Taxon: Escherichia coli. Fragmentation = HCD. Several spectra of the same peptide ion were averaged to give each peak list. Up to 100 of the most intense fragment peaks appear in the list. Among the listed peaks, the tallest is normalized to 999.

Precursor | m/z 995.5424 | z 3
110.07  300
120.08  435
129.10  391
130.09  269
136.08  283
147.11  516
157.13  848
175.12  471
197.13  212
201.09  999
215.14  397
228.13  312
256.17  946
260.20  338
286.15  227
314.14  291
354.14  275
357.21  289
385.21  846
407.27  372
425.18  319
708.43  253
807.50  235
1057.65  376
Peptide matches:
  ALAELEGGAGAVLTNTGMSAIHLVTTVFLK, high
Formula: C133H222N34O41S; Intensity explained: 82%; From protein: Cystathionine gamma-synthase (metB, P00935); Residues: 60-89; Taxon: Escherichia coli
Ions assigned:
- y1 +K, 147.11
- y2 +L, 260.20
- y3 +F, 407.27
- y6 +TTV, 708.43
- y7 +V, 807.50
- y9 +HL, 1057.65
- b3 +ALA, 256.17
- b4 +E, 385.21
- y1-H2O, 129.10
- y1-NH3, 130.09
- a2, 157.13
- a4, 357.21
- int(LT-H2O), 197.13
- int(AE), 201.09
- int(LT), 215.14
- int(GAV), 228.13
- imm. H, 110.07
- imm. F, 120.08